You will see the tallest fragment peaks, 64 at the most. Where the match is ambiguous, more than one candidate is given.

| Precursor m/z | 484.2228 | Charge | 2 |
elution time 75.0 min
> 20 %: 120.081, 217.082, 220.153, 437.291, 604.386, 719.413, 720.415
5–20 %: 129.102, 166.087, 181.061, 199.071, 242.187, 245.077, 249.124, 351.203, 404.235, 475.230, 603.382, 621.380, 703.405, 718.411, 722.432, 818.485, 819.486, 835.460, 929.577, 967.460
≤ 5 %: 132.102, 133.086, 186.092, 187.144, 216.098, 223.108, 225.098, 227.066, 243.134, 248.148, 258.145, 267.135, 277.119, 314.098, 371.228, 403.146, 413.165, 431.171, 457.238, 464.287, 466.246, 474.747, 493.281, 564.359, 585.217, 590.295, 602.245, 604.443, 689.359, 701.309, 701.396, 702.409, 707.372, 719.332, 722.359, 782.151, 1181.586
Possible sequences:
  DESVGNVTF: 99%
Chemical formula: C41H62N10O17; Precursor error: +1.7 ppm; Explained intensity: 25%; From protein: Interferon alpha/beta receptor 1 (IFNAR1, P17181); Species: Homo sapiens; Precursor neutral mass: 966.431 Da; Residues the ladder does not order: D1-E2, S3-N6
Fragment matches:
120.081	imm(F)
166.087	y1+
217.082	a2+
227.066	b2-H2O+
245.077	b2+
249.124	y2-H2O+
267.135	y2+
314.098	b3-H2O+
413.165	b4-H2O+
585.217	b6-NH3+
602.245	b6+
701.309	b7+

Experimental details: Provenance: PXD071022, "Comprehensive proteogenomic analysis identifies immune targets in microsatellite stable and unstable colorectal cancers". Sample origin: Homo sapiens. The sample: material: primary tumor tissue (large intestine); clinical group: colorectal adenocarcinoma; extract: HLA class I peptides (W6/32 immunoprecipitation). Measurement was carried out with no protease digestion. Recorded on Orbitrap Ascend.